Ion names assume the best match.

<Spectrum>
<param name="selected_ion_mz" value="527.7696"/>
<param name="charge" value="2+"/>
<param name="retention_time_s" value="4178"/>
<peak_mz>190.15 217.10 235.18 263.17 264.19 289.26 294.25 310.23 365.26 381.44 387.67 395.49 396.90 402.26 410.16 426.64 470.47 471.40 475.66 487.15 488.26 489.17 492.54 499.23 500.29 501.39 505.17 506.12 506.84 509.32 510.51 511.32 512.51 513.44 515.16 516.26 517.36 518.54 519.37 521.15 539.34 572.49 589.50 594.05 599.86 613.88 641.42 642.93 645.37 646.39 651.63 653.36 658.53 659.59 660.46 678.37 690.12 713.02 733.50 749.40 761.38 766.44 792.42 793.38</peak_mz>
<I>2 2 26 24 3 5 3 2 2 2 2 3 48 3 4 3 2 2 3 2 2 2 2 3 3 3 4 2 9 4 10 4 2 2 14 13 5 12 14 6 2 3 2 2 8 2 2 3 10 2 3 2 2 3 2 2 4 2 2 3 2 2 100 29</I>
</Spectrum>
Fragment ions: y2+ +NR at 289.26 | y3+ +L at 402.26 | y4+ +N at 516.26 | y5+ +E at 645.37 | y6+ +F at 792.42 | y6++ at 396.90 | b2+ +YV at 263.17 | b3+ +F at 410.16 | b4+ +E at 539.34 | b6+ +NL at 766.44 | b6-NH3+ at 749.40 | a2+ at 235.18 | prec-H2O++ at 518.54 | y4+ 13C at 517.36 | y5+ 13C at 646.39 | y6+ 13C at 793.38
Peptide call: YVFENLNR
Posterior probability: 0.99
Modifications: none; Elemental formula: C48H71N13O14; Precursor mass error: +0.3 ppm; Neutral mass: 1053.525 Da

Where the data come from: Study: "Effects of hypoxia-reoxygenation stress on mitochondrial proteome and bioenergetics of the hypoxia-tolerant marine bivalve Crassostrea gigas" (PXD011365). Organism(s): Magallana gigas. Sample details: material: gill mitochondria; extract: phosphoprotein-enriched mitochondrial proteins. The proteins were cleaved with trypsin. Peptides were fragmented with CID. MS2 resolution: low (0.5 m/z tolerance).